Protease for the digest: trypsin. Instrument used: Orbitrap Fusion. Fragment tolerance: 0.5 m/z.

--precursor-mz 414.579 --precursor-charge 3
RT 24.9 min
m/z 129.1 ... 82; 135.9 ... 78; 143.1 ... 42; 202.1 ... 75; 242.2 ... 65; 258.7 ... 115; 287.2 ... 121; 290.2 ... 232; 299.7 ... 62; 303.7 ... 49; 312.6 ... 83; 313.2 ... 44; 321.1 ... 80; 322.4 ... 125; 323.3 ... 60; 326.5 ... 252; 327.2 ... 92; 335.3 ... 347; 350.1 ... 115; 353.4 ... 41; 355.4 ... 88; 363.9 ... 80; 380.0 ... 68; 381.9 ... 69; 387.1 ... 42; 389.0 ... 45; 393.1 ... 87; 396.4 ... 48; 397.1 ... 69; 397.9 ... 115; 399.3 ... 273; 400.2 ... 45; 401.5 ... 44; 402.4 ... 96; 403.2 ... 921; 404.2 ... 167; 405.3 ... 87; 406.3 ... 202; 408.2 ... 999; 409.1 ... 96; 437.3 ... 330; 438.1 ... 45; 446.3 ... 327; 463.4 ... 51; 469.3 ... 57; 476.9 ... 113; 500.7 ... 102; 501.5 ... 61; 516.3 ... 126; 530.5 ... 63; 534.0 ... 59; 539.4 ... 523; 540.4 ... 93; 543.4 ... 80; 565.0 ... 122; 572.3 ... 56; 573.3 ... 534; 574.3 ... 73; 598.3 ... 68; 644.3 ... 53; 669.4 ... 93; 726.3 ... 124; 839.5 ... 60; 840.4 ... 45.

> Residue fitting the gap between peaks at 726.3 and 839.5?
A difference of 113.2 is observed; it matches leucine or isoleucine (L/I), residue mass 113.1.

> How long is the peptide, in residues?
Length: 11 residues.

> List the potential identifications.
IKVQEAGLIDR
Est. probability: 99%

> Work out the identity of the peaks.
202.1 y3^2 | 242.2 b2 | 258.7 y4^2 | 287.2 y5^2 | 290.2 y2 | 299.7 b5^2 | 313.2 a3 | 335.3 b6^2 | 363.9 b7^2 | 387.1 y7^2 | 403.2 y3 | 404.2 y3+i | 469.3 b4 | 476.9 b9^2 | 500.7 y9^2 | 516.3 y4 | 565.0 y10^2 | 573.3 y5 | 574.3 y5+i | 598.3 b5 | 644.3 y6 | 669.4 b6 | 726.3 b7 | 839.5 b8

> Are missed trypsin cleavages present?
The count is 1, after K2.

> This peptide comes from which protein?
V-type ATP synthase subunit C (B2M23_17660, A0AAC9QWU5), residues 13 to 23 (other genes whose proteins hold it: 2).

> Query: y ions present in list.
y2, y3, y4, y5, y6, y7, y9 and y10.

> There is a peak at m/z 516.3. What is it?
Peak at m/z 516.3, assigned y4: the last 4 residues (LIDR), charge 1+.